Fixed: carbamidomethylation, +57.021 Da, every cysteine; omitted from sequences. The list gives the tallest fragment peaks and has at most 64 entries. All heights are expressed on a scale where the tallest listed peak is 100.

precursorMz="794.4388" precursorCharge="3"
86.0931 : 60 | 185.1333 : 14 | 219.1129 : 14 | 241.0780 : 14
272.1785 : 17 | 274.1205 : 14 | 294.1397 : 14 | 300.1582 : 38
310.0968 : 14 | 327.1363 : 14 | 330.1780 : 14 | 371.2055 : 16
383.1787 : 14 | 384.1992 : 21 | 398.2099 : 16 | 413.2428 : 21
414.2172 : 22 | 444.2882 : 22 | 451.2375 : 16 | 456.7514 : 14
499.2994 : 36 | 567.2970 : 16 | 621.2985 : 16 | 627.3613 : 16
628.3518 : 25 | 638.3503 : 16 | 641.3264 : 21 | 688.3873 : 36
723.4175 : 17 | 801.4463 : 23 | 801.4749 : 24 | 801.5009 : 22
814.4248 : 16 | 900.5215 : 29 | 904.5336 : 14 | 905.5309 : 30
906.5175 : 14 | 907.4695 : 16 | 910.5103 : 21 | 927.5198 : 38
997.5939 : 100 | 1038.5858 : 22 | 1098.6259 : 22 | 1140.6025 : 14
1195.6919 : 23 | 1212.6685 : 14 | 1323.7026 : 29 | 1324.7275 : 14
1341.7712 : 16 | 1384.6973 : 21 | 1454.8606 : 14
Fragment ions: 801.4463 [y_7], 900.5215 [y_8 +V], 1098.6259 [y_10 +TP], 1212.6685 [y_11 +N], 300.1582 [b_3 +GEI], 413.2428 [b_4 +L], 814.4248 [b_7 +LQC], 1323.7026 [y_12-H2O]
ID: GEILLQCLLENTPVLEDVLGR, 90%
Modified residues: only the fixed ones
Monoisotopic mass: 2380.2672 Da
Bond coverage: 7 of 20
Measured neutral mass: 2380.295 Da

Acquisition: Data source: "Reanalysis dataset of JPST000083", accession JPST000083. The sample material stems from Homo sapiens. Deep proteome profiling of a human induced pluripotent stem cell line by single-shot LC-MS/MS on a two-meter monolithic silica C18 capillary column without prefractionation. there are no experimental groups. Sample conditions: strain: 414C2 induced pluripotent stem cell line; material: cells. The digesting enzyme was trypsin. Source instrument: TripleTOF 5600.